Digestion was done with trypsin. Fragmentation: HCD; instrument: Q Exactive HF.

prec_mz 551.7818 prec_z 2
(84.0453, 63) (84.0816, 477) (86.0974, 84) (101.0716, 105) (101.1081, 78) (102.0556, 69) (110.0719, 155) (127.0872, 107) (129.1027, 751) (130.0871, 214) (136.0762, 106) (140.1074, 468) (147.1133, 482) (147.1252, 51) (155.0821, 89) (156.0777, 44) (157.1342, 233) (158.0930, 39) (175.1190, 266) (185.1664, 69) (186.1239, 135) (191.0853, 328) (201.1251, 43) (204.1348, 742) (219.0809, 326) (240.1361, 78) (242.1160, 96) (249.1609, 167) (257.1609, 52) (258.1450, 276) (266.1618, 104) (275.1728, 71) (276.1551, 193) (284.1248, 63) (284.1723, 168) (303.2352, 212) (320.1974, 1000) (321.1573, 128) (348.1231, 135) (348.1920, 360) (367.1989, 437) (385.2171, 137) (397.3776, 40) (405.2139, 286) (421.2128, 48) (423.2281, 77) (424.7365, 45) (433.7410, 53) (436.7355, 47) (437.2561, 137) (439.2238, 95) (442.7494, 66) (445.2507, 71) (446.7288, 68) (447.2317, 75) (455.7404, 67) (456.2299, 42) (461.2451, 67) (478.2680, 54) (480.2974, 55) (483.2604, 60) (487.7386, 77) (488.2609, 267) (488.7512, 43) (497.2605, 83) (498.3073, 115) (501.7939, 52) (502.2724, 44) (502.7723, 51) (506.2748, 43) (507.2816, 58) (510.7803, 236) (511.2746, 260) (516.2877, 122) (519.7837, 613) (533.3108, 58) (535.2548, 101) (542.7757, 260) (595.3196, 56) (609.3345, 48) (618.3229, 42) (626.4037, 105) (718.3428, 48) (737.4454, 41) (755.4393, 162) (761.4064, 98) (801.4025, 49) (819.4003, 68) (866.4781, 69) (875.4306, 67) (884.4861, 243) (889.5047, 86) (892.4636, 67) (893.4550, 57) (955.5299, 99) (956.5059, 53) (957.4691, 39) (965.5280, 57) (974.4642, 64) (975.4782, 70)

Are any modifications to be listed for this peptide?
Yes, the peptide is modified: oxidation on M1.

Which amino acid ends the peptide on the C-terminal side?
Lysine (K)

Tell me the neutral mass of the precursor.
The value is 1101.549 Da, the product of (m/z − 1.00728) and 2.

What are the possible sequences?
{"M[Oxidation]AEEKLTHK": 0.99}

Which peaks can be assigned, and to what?
immonium E-H2O 84.0453 | immonium K-NH3 84.0816 | immonium L/I 86.0974 | immonium K 101.1081 | immonium E 102.0556 | immonium H 110.0719 | y1-H2O 129.1027 | y1-NH3 130.0871 | y1 147.1133 | b2-CH4SO 155.0821 | a2 191.0853 | b2 219.0809 | y2-H2O 266.1618 | b3-CH4SO 284.1248 | y2 284.1723 | b3 348.1231 | y3 385.2171 | y7-H2O++ 433.7410 | y7++ 442.7494 | y8++ 478.2680 | y4-H2O 480.2974 | y4 498.3073 | prec-CH4SO++ 519.7837 | prec-H2O++ 542.7757 | y5 626.4037 | b6 718.3428 | y6 755.4393 | b7 819.4003 | y7-H2O 866.4781 | y7 884.4861 | y8 955.5299

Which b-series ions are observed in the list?
b2, b3, b6 and b7.